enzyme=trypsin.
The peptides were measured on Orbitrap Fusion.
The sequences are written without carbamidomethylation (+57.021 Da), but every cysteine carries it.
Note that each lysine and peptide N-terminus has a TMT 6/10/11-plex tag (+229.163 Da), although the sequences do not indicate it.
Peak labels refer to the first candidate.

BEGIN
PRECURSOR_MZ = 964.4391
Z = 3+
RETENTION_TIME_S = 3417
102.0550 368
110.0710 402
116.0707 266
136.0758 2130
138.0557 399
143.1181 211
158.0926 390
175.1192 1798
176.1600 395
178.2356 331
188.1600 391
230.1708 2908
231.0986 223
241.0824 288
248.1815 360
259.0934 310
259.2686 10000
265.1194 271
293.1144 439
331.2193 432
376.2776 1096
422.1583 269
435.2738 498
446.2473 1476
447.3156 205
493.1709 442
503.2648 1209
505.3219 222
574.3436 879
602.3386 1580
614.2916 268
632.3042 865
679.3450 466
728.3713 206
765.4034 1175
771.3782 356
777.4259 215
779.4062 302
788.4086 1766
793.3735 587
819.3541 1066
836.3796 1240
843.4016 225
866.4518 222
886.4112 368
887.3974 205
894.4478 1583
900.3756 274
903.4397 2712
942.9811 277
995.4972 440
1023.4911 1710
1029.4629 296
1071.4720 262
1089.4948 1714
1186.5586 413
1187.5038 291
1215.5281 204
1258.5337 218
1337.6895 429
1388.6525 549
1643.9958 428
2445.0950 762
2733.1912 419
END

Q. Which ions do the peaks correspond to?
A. 175.12: y(1), 632.30: y(5), 788.41: y(6), 903.44: y(7), 1089.49: y(9), 1388.65: y(12), 331.22: b(1), 446.25: b(2), 503.26: b(3), 602.34: b(4), 765.40: b(5), 894.45: b(6), 1023.49: b(7), 1186.56: b(8), 158.09: y(1)-NH3, 614.29: y(5)-H2O, 771.38: y(6)-NH3, 886.41: y(7)-NH3, 1187.50: y(10)-NH3, 1258.53: y(11)-NH3, 574.34: a(4), 866.45: a(6), 995.50: a(7), 231.10: internal-TE, 241.08: internal-EE-H2O, 259.09: internal-EE, 265.12: internal-YE-CO, 293.11: internal-YE, 422.16: internal-YEE, 102.06: imm(E), 136.08: imm(Y), 230.17: whole tag

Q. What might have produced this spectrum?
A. TDGVYEEYSTELADADDREAQER (firm, 99%)

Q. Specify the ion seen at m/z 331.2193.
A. The ion observed at m/z 331.2193 is b(1). It represents the first residue (T), charge 1+.